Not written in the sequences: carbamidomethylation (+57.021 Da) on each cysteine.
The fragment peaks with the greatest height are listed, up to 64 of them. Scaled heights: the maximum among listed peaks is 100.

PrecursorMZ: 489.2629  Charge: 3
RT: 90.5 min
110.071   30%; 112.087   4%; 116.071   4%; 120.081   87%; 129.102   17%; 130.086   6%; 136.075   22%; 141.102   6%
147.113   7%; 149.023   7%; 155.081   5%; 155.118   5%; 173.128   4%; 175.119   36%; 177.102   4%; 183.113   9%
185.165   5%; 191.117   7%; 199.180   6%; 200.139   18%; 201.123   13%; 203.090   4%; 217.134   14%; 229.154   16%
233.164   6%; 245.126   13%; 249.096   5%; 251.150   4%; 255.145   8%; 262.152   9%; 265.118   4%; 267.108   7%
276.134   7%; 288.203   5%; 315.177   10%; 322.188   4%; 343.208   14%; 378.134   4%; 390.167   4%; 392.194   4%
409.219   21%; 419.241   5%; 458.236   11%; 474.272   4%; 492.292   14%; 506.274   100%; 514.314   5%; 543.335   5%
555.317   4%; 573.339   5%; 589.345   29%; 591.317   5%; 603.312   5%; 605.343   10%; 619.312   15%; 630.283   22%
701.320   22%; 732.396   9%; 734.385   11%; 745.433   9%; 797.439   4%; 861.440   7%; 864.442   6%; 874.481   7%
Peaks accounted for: y1 (175.119) | y2 (262.152) | y3 (409.219) | y4 (506.274) | y5 (605.343) | y6 (734.385) | b5 (619.312) | b6 (732.396) | b7 (861.440) | y2-NH3 (245.126) | y3-NH3 (392.194) | b5-CH4SO (555.317) | b7-CH4SO (797.439) | a5 (591.317) | internal TM[Oxidation]E (378.134) | internal M[Oxidation]EL (390.167) | Imm-R-NH3 (112.087) | Imm-F (120.081)
First choice: KTM[Oxidation]ELIEVPFSR
Probability correct: 99%
Close rivals: none found
Modified residues: oxidation on M3; Theoretical neutral mass: 1464.7647 Da; Error: +1.5 ppm; Matched intensity: 45%; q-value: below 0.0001; From protein: Putative gelsolin (G4VIJ1); Taxon: Schistosoma mansoni; Precursor neutral mass: 1464.767 Da

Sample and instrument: Sample origin: Schistosoma mansoni. Experimental condition: material: male posterior third (back end); time: adult, 45 days after mouse infection; sex: male. The peptides result from digestion with trypsin.